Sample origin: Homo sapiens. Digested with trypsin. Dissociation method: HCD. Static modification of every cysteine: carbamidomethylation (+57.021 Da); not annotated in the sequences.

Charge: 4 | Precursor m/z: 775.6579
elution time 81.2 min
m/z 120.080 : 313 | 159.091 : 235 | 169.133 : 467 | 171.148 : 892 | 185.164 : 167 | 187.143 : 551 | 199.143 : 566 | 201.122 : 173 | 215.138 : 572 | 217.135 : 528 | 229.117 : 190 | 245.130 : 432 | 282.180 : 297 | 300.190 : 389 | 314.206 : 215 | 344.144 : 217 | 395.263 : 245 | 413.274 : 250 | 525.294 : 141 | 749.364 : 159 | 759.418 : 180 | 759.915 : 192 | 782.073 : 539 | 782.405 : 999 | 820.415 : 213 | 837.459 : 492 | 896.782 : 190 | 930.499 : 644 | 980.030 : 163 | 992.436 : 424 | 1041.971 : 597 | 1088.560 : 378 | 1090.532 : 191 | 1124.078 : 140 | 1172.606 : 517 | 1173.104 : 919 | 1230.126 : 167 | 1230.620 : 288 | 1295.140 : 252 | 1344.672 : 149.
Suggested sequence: VVTLVEDPAGCVWGVAYRLPVGKEEEVK
Confidence: strong
Chemical formula: C140H223N35O42S
Theoretical neutral mass: 3098.6111 Da
Precursor mass error: -2.8 ppm
From protein: Glutathione-specific gamma-glutamylcyclotransferase 2 (CHAC2, Q8WUX2)
Protein's organism: Homo sapiens
Neutral mass: 3098.602 Da
Order not shown by the fragments: V5-E6, G10-C11, G14-V15, A16-K28
Assigned peaks:
m/z 159.091: Imm-W
m/z 171.148: a2
m/z 187.143: internal TL-CO
m/z 199.143: b2
m/z 201.122: internal VT
m/z 215.138: internal TL
m/z 229.117: internal VE
m/z 282.180: b3-H2O
m/z 300.190: b3
m/z 314.206: internal VTL
m/z 344.144: internal VED
m/z 395.263: b4-H2O
m/z 413.274: b4
m/z 759.418: y13++
m/z 759.915: y13++ M+1
m/z 782.073: y21+++
m/z 782.405: y21+++ M+1
m/z 820.415: y22+++
m/z 837.459: y15++
m/z 930.499: y16++
m/z 980.030: y17++
m/z 1088.560: y19++
m/z 1124.078: y20++
m/z 1172.606: y21++
m/z 1173.104: y21++ M+1
m/z 1230.126: y22++
m/z 1230.620: y22++ M+1